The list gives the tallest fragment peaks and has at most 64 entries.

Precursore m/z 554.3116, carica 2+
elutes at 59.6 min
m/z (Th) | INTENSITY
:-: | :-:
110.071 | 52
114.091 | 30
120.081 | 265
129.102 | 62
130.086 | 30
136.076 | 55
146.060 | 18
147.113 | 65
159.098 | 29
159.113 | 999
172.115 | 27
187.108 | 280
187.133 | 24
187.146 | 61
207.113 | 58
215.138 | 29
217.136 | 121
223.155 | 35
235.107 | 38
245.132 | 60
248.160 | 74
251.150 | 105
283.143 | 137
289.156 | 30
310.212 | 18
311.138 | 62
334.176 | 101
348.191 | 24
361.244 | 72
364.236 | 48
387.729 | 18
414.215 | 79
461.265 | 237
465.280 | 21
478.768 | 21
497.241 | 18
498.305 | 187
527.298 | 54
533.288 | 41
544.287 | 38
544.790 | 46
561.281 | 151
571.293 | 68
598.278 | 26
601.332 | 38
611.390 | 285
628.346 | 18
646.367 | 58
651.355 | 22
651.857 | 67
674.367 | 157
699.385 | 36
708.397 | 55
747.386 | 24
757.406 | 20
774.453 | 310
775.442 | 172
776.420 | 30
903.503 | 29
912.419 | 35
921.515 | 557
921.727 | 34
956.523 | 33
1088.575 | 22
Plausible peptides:
1) SVFYLHITK [99%]
Mods: none
Monoisotopic mass: 1106.6124 Da
Mass error: -3.4 ppm
Explained intensity: 75%
Protein match: Titin (Ttn, A2ASS6)
Species: Mus musculus
Measured neutral mass: 1106.609 Da
Order not fixed by the main ion series: S1-V2
Annotated peaks:
imm(H) 110.071
imm(F) 120.081
y1-H2O 129.102
y1-NH3 130.086
imm(Y) 136.076
y1 147.113
a2 159.113
b2 187.108
internal-IT-CO 187.146
internal-IT 215.138
internal-LH-CO 223.155
y2 248.160
internal-LH 251.150
internal-FY-CO 283.143
internal-FY 311.138
b3 334.176
y3 361.244
internal-LHI 364.236
y6^2 387.729
internal-YLH 414.215
y7^2 461.265
internal-LHIT 465.280
b4 497.241
y4 498.305
internal-YLHI 527.298
internal-FYLH 561.281
y5 611.390
b6 747.386
y6 774.453
y7-H2O 903.503
y7 921.515

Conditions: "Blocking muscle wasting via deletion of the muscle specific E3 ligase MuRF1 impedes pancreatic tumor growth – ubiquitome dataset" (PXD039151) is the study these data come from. Species: Mus musculus. Protease used: trypsin. Instrument: Orbitrap Fusion Lumos, HCD.